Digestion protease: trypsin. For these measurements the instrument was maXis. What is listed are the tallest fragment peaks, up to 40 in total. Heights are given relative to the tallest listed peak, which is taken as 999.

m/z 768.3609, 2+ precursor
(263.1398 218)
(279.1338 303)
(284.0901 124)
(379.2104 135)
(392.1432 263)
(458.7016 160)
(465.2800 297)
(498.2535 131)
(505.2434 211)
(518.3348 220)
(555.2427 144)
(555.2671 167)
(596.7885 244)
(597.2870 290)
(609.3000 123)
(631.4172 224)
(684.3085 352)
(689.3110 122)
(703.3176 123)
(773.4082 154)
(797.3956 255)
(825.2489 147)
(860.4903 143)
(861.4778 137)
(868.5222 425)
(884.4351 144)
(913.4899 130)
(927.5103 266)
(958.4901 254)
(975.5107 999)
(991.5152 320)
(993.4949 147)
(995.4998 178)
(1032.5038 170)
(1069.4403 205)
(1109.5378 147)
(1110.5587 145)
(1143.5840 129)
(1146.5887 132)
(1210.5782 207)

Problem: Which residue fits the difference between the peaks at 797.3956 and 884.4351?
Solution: The gap comes to 87.0395. The residue that fits is serine (S), residue mass 87.0320.

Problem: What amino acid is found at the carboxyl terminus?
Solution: Arginine, written R.

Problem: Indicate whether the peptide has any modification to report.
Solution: No reportable modification.

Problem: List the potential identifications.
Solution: {"FEDLFSLSSMGFR": 0.99}

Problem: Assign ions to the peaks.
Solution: y3 = 379.2104 | y5 = 597.2870 | y6 = 684.3085 | y7 = 797.3956 | y8 = 884.4351 | b3 = 392.1432

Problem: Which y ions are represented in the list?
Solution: y3, y5, y6, y7 and y8.